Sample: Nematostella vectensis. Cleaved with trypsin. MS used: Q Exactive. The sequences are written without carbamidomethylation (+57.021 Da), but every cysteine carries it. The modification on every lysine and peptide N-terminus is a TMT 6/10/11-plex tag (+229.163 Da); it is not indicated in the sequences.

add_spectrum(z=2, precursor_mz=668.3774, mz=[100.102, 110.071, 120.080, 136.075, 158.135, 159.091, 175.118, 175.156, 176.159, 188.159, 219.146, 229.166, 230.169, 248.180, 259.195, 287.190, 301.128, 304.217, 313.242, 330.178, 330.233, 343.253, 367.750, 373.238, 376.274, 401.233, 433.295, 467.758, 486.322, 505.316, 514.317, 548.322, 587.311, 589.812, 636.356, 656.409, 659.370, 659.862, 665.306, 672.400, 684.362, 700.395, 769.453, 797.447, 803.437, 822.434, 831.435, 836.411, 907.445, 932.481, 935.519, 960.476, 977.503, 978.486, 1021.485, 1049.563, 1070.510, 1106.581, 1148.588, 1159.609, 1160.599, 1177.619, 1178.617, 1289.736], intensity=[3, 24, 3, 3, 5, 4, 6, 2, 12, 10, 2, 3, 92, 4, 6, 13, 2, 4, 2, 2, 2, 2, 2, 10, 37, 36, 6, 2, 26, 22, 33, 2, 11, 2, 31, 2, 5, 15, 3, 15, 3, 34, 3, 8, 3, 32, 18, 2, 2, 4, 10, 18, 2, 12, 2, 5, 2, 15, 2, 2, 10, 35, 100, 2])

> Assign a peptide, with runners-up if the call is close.
1) GNLWMEK [99%]

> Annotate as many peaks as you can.
159.091 (immonium W), 230.169 (cleaved tag), 259.195 (a1), 287.190 (b1), 373.238 (a2), 376.274 (y1), 401.233 (b2), 486.322 (a3), 505.316 (y2), 514.317 (b3), 636.356 (y3), 659.370 (prec-H2O^2+), 659.862 (prec-NH3^2+), 672.400 (a4), 700.395 (b4), 803.437 (a5), 822.434 (y4), 831.435 (b5), 932.481 (a6), 935.519 (y5), 960.476 (b6), 1049.563 (y6)

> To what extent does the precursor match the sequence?
The theoretical m/z is 668.3784, which gives an error of -1.5 ppm.

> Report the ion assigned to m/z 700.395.
The ion observed at m/z 700.395 is b4. It represents the first 4 residues (GNLW), charge 1+.

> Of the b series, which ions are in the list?
b1, b2, b3, b4, b5 and b6.

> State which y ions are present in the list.
y1, y2, y3, y4, y5 and y6.